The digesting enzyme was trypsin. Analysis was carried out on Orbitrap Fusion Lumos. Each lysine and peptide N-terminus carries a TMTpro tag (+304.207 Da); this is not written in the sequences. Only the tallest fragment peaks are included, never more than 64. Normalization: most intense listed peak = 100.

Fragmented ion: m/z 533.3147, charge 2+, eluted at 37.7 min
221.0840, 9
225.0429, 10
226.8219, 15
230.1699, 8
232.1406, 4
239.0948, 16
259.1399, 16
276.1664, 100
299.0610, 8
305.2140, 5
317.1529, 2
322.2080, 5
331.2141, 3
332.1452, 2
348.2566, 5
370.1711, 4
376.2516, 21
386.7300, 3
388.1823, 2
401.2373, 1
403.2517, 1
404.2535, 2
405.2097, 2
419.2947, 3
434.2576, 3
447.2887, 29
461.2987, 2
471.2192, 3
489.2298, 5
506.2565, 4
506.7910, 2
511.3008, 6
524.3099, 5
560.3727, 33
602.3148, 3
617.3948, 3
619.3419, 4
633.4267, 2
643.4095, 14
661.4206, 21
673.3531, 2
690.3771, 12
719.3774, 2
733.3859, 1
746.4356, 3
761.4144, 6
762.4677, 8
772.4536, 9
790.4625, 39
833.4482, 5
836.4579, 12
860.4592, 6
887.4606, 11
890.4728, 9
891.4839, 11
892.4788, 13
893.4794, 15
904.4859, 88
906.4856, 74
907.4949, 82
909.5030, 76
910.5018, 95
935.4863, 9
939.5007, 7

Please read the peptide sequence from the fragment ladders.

The precursor has m/z 533.3147 and charge 2+, which gives a neutral mass of 1064.615 Da.

y series (read from the C-terminus; start 19.018, water plus a proton):
y2 276.1664: +257.1486 = a gap, perhaps R + T
y3 405.2097: +129.0433 = E
y4 506.2565: +101.0468 = T
y5 619.3419: +113.0854 = L/I
y6 690.3771: +71.0352 = A
Remaining mass between the last y ion and MH+: 375.25 = A with the terminal +304.21

From the N-terminus, the b series, with one proton (1.007) as its origin:
b1 376.2516: +375.2443 = A with the terminal +304.21
b2 447.2887: +71.0371 = A
b3 560.3727: +113.0840 = L/I
b4 661.4206: +101.0479 = T
b5 790.4625: +129.0419 = E
From the last b ion to the whole peptide (MH+, less water): 257.15 = a gap, perhaps R + T

Together the steps give AALTE{257.1486}, with each open stretch written as its mass. L is written for L/I.

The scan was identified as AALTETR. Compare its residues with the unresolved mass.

257.1486: TR, 257.149 by calculation
Total: 1064.615 Da calculated, 1064.615 Da from the precursor.

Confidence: 0.99
Fragment matches: y2 (276.1664) | b5 (790.4625) | b3 (560.3727) | b2 (447.2887) | b4 (661.4206) | b1 (376.2516) | y2-17 (259.1399) | b4-18 (643.4095) | y6 (690.3771) | b5-18 (772.4536) | a5 (762.4677) | y4-17 (489.2298) | a1 (348.2566) | precursor-18^2 (524.3099) | tag ion (305.2140) | y4 (506.2565) | y5 (619.3419) | a2 (419.2947) | y5-17 (602.3148) | y3 (405.2097) | y3-17 (388.1823) | int(TET) (332.1452) | y6-17 (673.3531) | a4 (633.4267)